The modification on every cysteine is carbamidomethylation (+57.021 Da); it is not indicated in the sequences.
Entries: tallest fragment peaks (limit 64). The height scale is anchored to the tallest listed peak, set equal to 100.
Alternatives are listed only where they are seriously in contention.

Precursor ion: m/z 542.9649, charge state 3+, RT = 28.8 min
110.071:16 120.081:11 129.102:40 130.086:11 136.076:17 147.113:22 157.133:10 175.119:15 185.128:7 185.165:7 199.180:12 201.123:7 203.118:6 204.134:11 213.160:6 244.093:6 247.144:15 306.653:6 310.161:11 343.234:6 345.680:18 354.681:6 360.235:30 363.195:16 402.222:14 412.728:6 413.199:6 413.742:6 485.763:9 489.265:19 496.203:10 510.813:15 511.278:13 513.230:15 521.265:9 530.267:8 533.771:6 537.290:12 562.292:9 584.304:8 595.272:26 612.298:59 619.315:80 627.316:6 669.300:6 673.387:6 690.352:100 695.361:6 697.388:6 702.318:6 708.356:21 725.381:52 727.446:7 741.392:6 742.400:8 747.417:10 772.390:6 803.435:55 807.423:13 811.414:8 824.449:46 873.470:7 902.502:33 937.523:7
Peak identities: no ion series assigned
Candidate: no peptide assigned
Neutral mass: 1625.873 Da

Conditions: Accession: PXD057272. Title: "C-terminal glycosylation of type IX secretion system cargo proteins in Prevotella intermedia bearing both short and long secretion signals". Organism: Prevotella intermedia ATCC 25611 = DSM 20706. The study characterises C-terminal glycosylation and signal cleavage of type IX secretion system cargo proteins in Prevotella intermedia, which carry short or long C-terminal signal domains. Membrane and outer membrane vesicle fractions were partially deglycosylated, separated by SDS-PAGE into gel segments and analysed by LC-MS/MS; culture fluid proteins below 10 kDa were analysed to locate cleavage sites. Sample details: strain: ATCC 25611; medium: brain-heart infusion and tryptic soy broth with hemin, vitamin K and cysteine; time: 24 h growth. Protease used: trypsin. Acquired on Orbitrap Fusion Lumos.